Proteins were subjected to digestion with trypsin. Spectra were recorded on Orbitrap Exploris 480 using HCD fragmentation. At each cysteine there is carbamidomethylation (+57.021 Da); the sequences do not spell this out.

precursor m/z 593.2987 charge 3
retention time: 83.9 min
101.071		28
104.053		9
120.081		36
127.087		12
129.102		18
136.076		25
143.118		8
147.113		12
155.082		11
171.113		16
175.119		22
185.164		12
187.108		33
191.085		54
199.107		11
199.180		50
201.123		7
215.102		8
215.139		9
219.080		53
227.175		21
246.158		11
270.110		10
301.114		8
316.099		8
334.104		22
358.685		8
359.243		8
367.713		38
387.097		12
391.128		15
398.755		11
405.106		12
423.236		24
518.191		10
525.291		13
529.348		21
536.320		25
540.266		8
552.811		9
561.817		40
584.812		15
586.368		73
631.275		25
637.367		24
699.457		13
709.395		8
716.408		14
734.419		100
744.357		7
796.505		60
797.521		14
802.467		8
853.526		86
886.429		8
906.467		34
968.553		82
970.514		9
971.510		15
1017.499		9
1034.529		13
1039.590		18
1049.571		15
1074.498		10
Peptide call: LIEDCIQGDPTLFTR
ID confidence: 99%
Other possibilities: none in contention
Molecular formula: C77H124N20O26S
Theoretical neutral mass: 1776.8716 Da
Mass error: +1.5 ppm
Bonds covered: 9 of 14
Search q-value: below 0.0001
Protein: Glucose-6-phosphate 1-dehydrogenase (zwf, A0A139KYW3)
Location: 426-440
Protein's organism: Bacteroides intestinalis
Measured neutral mass: 1776.874 Da
Fragment ions:
- 101.071: imm Q
- 120.081: imm F
- 175.119: y1
- 199.180: a2
- 227.175: b2
- 270.110: int(GDP)
- 301.114: int(QGD)
- 367.713: y6 2+
- 387.097: int(EDC-H2O)
- 405.106: int(EDC)
- 423.236: y3
- 518.191: int(IEDC)
- 536.320: y4
- 631.275: b5
- 637.367: y5
- 716.408: y6-H2O
- 734.419: y6
- 744.357: b6
- 906.467: y8
- 1017.499: y9-NH3
- 1034.529: y9
Likely co-fragmented peptide: M[+15.9949]ADGPLGGLLAR (2+, m/z 593.82): b2 219.080, y2 246.158, b3 334.104, y3 359.243, b4 391.128, y5 529.348, y6 586.368, y8 796.505, y9 853.526, y10 968.553, y11 1039.590